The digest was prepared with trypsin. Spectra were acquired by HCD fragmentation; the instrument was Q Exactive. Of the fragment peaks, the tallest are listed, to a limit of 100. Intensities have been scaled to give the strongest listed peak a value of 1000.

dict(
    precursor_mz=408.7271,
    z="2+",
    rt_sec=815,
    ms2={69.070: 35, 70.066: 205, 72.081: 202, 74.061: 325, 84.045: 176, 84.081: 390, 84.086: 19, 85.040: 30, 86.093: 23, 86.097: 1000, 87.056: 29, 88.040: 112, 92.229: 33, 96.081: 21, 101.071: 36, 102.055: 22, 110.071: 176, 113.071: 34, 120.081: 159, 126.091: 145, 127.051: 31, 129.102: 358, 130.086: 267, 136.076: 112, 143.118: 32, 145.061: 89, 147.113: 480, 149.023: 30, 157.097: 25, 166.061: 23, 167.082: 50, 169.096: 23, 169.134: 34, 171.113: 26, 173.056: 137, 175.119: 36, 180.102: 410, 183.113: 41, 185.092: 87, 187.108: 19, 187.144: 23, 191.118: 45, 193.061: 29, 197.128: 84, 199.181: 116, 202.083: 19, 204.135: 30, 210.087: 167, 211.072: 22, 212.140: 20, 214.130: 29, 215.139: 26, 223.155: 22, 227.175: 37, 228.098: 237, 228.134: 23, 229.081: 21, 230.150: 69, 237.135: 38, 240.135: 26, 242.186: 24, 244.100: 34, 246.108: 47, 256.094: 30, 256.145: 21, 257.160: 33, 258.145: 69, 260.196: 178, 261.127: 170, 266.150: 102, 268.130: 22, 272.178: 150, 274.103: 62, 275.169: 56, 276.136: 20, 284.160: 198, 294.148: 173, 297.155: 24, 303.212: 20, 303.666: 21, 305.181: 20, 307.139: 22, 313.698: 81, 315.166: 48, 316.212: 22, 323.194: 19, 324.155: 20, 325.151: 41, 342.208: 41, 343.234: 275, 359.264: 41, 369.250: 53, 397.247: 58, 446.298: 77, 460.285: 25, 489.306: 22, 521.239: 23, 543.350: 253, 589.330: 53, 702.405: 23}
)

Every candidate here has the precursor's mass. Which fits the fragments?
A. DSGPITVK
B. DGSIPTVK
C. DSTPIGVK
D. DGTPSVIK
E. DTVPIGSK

Answer: D
Matched ions (b and y): 1 for A, 2 for B, 1 for C, 8 for D and 1 for E.

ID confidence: 99%
Fragment assignments: imm P 70.066, imm V 72.081, imm T 74.061, imm K-NH3 84.081, imm L/I 86.097, a1 88.040, y1-H2O 129.102, y1-NH3 130.086, a2 145.061, y1 147.113, b2 173.056, y4-NH3++ 215.139, y2-H2O 242.186, a3 246.108, b3-H2O 256.094, y2 260.196, int. PSV-H2O 266.150, y5++ 272.178, b3 274.103, int. PSV 284.160, y6-H2O++ 313.698, y7-H2O++ 342.208, y3 359.264, int. PSVI 397.247, y4 446.298, y5 543.350